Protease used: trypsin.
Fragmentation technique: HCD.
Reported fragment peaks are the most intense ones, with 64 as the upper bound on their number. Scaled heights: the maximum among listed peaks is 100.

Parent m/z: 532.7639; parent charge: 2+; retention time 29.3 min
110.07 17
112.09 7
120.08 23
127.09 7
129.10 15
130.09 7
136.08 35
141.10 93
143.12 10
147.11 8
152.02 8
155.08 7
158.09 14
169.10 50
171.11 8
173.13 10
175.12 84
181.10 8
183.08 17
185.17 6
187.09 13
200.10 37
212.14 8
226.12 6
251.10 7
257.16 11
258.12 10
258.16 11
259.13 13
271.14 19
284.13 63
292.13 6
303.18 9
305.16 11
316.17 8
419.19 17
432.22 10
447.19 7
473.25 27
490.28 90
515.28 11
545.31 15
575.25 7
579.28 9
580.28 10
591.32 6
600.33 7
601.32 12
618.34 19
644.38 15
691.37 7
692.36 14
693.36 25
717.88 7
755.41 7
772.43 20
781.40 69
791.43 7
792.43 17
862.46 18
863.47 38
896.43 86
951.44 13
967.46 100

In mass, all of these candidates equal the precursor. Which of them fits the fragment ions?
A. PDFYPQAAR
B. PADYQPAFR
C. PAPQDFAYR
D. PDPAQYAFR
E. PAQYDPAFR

PADYQPAFR (B). How many b and y ions does each candidate match? 2 for A, 10 for B, 4 for C, 2 for D and 6 for E.

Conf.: 99%
Ions assigned: 967.46 -> y8, 141.10 -> a2, 490.28 -> y4, 896.43 -> y7, 175.12 -> y1, 781.40 -> y6, 284.13 -> b3, 169.10 -> b2, 136.08 -> imm(Y), 473.25 -> y4-NH3, 120.08 -> imm(F), 618.34 -> y5, 419.19 -> a4, 158.09 -> y1-NH3, 305.16 -> y2-NH3, 316.17 -> internal PAF, 447.19 -> b4, 575.25 -> b5, 112.09 -> imm(R-NH3), 292.13 -> internal YQ, 226.12 -> internal QP